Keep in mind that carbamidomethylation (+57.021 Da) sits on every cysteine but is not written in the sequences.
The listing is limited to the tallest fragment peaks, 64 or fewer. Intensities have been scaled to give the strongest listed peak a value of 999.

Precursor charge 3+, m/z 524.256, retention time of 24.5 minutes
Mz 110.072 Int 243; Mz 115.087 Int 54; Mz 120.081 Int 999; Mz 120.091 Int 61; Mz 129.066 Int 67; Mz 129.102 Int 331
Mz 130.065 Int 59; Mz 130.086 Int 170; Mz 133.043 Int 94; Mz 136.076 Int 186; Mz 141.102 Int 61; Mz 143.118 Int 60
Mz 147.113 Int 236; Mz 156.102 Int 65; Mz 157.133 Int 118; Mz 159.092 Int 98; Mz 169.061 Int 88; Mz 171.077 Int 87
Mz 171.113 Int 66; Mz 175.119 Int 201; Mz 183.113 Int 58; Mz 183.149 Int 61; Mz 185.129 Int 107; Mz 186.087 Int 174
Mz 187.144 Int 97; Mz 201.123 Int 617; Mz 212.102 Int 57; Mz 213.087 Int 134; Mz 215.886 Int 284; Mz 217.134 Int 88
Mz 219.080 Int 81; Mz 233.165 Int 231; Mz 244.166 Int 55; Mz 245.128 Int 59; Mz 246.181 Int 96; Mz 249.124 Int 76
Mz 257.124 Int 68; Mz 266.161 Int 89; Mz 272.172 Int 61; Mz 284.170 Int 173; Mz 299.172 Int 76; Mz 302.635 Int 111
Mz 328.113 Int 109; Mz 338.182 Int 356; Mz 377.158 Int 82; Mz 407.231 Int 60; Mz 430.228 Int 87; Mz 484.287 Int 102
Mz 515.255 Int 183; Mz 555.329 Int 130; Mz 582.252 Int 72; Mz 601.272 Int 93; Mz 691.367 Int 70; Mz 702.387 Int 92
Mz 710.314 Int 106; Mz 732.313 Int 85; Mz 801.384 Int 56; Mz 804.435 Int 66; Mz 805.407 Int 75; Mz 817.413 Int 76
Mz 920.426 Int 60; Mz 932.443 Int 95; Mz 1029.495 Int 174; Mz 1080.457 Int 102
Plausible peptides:
  IGQAGDPDDFASIHK (prob. 0.99)
Theoretical neutral mass: 1569.7423 Da; Share of listed intensity explained: 46%; Bonds covered: 11 of 14; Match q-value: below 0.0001; Neutral mass: 1569.746 Da; Order taken from the database: I1-G2, G5-D6, S12-I13
Peak identities: immonium F (120.081); int. SIH (338.182); y1-H2O (129.102); immonium H (110.072); y1 (147.113); y9++ (515.255); y9 (1029.495); y2 (284.170); y1-NH3 (130.086); y5 (555.329); int. DPD (328.113); y4 (484.287); y8 (932.443); y11++ (601.272); y6 (702.387); y2-H2O (266.161); b3 (299.172); y7 (817.413); int. GQA (257.124); b2 (171.113); a2 (143.118)

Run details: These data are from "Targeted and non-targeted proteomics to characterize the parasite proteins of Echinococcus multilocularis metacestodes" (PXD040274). The analysed material came from Echinococcus multilocularis. Sample conditions: material: metacestode vesicle tissue; method: nanoLC C18, Q Exactive, data-dependent label-free. The protease here was trypsin. Fragmentation type: HCD.